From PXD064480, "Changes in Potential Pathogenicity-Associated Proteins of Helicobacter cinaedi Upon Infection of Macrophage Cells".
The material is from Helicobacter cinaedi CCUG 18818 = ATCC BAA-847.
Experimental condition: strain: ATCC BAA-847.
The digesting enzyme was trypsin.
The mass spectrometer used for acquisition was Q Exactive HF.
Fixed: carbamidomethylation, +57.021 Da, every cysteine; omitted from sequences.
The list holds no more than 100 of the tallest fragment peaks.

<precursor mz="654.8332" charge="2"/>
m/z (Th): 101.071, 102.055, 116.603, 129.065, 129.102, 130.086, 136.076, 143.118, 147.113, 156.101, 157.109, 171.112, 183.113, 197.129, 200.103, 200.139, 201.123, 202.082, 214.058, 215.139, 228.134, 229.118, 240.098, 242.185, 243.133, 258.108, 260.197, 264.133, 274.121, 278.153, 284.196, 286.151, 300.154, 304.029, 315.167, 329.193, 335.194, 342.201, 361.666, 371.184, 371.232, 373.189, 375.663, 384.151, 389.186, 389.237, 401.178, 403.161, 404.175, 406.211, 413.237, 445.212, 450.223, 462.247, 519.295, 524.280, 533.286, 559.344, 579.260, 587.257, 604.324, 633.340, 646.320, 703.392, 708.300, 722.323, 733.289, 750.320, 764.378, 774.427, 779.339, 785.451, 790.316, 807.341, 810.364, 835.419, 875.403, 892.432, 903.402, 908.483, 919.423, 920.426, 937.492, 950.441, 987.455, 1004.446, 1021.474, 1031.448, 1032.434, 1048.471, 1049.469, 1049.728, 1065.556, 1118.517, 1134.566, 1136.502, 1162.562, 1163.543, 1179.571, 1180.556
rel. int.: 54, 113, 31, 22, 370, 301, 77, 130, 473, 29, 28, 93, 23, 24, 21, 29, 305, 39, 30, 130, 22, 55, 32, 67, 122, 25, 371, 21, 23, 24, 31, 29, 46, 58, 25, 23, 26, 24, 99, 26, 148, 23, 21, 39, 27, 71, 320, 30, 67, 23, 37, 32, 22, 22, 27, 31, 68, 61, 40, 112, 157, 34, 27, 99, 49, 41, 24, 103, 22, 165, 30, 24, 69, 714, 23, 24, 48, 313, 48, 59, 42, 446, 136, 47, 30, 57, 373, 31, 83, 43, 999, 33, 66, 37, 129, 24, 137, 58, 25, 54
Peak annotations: 147.113 (y1); 260.197 (y2); 389.237 (y3); 559.344 (y5); 908.483 (y7); 286.151 (b2); 401.178 (b3); 587.257 (b4); 750.320 (b5); 375.663 (b5(2+)); 807.341 (b6); 404.175 (b6(2+)); 920.426 (b7); 1049.469 (b8); 1162.562 (b9); 129.102 (y1-H2O); 130.086 (y1-NH3); 242.185 (y2-H2O); 371.232 (y3-H2O); 384.151 (b3-NH3); 733.289 (b5-NH3); 790.316 (b6-NH3); 903.402 (b7-NH3); 1032.434 (b8-NH3); 722.323 (a5); 892.432 (a7); 1021.474 (a8); 646.320 (precursor-NH3(2+)); 143.118 (int GI-CO); 171.112 (int GI); 215.139 (int IE-CO); 243.133 (int IE); 300.154 (int GIE); 413.237 (int GIEL); 102.055 (immonium E); 136.076 (immonium Y)
Rank 1: REDWYGIELK, confident, 99%
Modified residues: none; Calculated mass: 1307.6510 Da; Mass error: +0.6 ppm; Explained intensity: 69%; Bond coverage: 8 of 9; Protein match: D-3-phosphoglycerate dehydrogenase (serA, A0AAI8MLS1); Location: 133-142; Order taken from the database: R1-E2